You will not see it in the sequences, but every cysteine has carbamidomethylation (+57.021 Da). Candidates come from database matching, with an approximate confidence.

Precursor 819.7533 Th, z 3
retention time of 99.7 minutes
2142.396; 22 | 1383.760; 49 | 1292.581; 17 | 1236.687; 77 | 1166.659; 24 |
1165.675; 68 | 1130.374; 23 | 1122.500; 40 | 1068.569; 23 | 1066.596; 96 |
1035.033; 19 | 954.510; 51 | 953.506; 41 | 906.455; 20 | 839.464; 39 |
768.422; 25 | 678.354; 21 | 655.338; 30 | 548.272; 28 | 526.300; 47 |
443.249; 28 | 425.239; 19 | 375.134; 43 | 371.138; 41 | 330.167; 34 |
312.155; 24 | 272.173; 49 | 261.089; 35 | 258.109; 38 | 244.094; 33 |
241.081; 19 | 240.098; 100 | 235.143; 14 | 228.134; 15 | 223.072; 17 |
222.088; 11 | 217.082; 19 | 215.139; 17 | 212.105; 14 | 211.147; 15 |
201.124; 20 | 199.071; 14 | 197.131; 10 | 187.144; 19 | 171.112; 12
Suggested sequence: EQMENLSELFAVLNALEHLEK - 99%
Precursor mass error: +5.0 ppm
Matched intensity: 69%
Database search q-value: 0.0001
Peak assignments:
m/z 240.098: b2-18
m/z 1066.596: y9
m/z 1236.687: y11
m/z 1165.675: y10
m/z 1383.760: y12
m/z 526.300: y4
m/z 375.134: internal-MEN
m/z 371.138: b3-18
m/z 953.506: y8
m/z 839.464: y7
m/z 258.109: b2
m/z 261.089: internal-ME
m/z 330.167: internal-LSE
m/z 244.094: internal-EN
m/z 655.338: y5
m/z 443.249: internal-LSEL
m/z 768.422: y6
m/z 312.155: internal-LSE-18
m/z 201.124: internal-LS
m/z 1035.033: y18(2+)
m/z 217.082: internal-SE
m/z 241.081: b2-17
m/z 1292.581: b11
m/z 228.134: internal-NL
m/z 199.071: internal-SE-18
m/z 171.112: internal-AV

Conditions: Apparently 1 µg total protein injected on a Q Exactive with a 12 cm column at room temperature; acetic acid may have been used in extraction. The digest was prepared with trypsin. Method used for fragmentation: HCD.